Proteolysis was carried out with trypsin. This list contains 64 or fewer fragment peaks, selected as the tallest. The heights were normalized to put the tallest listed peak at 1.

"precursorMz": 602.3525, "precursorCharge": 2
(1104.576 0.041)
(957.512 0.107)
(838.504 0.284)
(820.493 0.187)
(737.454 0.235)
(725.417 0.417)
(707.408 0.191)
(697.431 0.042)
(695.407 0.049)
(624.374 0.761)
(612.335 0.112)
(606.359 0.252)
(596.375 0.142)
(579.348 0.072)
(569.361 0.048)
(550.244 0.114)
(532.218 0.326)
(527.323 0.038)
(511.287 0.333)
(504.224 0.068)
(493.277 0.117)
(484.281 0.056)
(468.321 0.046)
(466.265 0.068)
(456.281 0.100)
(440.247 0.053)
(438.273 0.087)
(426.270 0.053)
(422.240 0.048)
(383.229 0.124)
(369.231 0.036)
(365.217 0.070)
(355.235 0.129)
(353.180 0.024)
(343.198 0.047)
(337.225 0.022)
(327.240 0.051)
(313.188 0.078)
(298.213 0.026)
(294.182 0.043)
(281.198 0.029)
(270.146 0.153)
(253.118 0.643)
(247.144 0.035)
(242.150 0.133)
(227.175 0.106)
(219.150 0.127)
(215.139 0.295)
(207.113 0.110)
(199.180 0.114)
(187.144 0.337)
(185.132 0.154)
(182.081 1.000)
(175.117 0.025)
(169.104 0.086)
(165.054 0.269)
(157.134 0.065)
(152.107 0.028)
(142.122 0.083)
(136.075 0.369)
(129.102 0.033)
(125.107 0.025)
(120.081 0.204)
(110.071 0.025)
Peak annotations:
182.081  y1 +Y
253.118  y2 +A
215.139  b2 +IT
383.229  b4 +PA
484.281  b5 +T
725.417  b8 +LGA
838.504  b9 +L
294.182  b3-H2O
365.217  b4-H2O
466.265  b5-H2O
579.348  b6-H2O
707.408  b8-H2O
820.493  b9-H2O
187.144  a2
355.235  a4
456.281  a5
199.180  internal-LI-CO
227.175  internal-LI
242.150  internal-LGA
270.146  internal-TPA
298.213  internal-ALI
343.198  internal-ATLG
440.247  internal-PATLG
511.287  internal-PATLGA
136.075  immonium Y
Peptide: ITPATLGALIAY (0.99)
Modifications: none
Precursor error: -0.5 ppm
Matched intensity: 56%
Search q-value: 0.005